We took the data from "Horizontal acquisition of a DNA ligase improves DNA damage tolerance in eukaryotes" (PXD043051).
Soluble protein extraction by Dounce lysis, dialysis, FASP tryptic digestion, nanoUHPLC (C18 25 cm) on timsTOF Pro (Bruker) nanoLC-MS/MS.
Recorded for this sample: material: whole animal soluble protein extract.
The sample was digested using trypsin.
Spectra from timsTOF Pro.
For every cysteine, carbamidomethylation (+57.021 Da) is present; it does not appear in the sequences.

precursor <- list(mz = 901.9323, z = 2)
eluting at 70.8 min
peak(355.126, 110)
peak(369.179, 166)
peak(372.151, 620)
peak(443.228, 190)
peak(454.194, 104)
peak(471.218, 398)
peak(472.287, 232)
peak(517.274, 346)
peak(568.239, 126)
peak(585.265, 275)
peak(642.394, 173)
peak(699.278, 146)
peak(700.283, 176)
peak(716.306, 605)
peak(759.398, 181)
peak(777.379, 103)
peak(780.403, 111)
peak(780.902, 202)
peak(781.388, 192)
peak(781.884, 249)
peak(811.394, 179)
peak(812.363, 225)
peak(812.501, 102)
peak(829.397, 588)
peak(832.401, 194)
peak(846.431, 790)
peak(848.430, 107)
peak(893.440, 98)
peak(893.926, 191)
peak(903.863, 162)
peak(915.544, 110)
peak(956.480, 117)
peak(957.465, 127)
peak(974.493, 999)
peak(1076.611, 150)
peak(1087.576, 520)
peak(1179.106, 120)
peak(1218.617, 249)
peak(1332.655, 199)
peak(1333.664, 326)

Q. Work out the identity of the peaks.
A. y4 (517.27) | y6 +EI (759.40) | y7 +S (846.43) | y8 +Q (974.49) | y9 +I (1087.58) | y10 +M (1218.62) | y11 +N (1332.66) | y13^2+ +QV (780.40) | b3 +DQQ (372.15) | b4 +V (471.22) | b5 +N (585.27) | b6 +M (716.31) | b7 +I (829.40) | b8 +Q (957.47) | y8-H2O (956.48) | b3-NH3 (355.13) | b4-NH3 (454.19) | b5-NH3 (568.24) | b6-NH3 (699.28) | b7-NH3 (812.36) | a4 (443.23) | prec-NH3^2+ (893.44) | y13^2+ 13C (780.90)

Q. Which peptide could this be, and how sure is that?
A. DQQVNMIQSEINDLR
Confidence: highly likely
Looks chimeric with: INDQWAYTAVGIPVTR/2 at m/z 902.48, with y4 (472.29) | y6 (642.39) | y8 (812.50) | y10 (1076.61)